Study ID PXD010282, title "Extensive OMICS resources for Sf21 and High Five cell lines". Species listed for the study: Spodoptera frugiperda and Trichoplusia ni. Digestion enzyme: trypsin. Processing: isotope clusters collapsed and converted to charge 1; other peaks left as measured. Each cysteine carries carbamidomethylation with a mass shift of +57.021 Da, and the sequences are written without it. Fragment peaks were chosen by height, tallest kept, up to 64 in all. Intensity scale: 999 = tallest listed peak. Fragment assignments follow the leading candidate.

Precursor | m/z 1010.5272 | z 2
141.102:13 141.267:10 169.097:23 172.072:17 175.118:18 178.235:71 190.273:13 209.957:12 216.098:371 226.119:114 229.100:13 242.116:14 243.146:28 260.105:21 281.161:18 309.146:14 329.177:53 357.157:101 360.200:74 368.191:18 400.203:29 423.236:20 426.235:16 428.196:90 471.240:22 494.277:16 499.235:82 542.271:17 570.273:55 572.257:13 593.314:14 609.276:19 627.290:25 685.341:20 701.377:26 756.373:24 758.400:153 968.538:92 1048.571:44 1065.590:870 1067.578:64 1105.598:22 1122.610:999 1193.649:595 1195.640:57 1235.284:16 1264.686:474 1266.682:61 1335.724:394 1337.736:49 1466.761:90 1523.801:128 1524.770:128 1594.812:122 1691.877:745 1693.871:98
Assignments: 175.118 is y1+; 360.200 is y3+; 701.377 is y6+; 758.400 is y7+; 968.538 is y9+; 1065.590 is y10+; 1122.610 is y11+; 1193.649 is y12+; 1264.686 is y13+; 1335.724 is y14+; 1466.761 is y15+; 1523.801 is y16+; 1594.812 is y17+; 1691.877 is y18+; 216.098 is b2+; 426.235 is b4+; 685.341 is b7+; 756.373 is b8+; 1048.571 is y10-NH3+; 141.102 is int PA-CO; 169.097 is int PA; 226.119 is int PAG; 229.100 is int PM; 260.105 is int AGM; 357.157 is int PAGM; 428.196 is int PAGMA; 499.235 is int PAGMAA; 593.314 is int PPLGPM
What it could be:
1. TNIPAGMAAAGPPLGPMLGQR	99%
Elemental formula: C87H146N26O25S2 | Mass error: +0.2 ppm | Share of listed intensity explained: 85% | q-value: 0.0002 | Residues the ladder does not order: T1-N2, P13-L14, P16-L18, G19-Q20